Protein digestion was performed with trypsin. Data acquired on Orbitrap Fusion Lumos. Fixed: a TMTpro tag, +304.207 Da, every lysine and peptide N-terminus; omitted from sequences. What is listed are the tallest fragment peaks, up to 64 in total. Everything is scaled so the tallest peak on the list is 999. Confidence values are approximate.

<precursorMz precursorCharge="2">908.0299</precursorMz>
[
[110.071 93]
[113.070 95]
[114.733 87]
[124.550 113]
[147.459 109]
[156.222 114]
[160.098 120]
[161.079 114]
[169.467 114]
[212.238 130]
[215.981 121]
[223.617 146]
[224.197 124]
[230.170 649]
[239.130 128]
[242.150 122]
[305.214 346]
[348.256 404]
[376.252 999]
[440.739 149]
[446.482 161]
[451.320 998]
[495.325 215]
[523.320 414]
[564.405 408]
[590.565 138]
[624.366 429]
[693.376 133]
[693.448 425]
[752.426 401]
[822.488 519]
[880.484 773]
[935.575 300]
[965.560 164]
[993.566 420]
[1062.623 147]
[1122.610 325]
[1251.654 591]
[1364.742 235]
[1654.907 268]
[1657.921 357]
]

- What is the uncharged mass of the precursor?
  Using (m/z − 1.00728) × 2, the mass is 1814.045 Da.

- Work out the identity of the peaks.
  376.252,b1
451.320,y1
880.484,b5
1251.654,b8
822.488,y4
624.366,b3
693.448,y3
993.566,b6
523.320,b2
564.405,y2
348.256,a1
752.426,b4
305.214,cleaved tag
1122.610,b7
935.575,y5
1364.742,b9
495.325,a2
242.150,internal QI

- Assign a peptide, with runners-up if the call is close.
  1. AFTQQIEELK (confidence 0.99)

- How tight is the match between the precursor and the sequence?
  Error +1.0 ppm vs. calculated m/z 908.0290.

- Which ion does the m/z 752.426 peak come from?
  m/z 752.426 is due to b4, that is, the first 4 residues (AFTQ), charge 1+.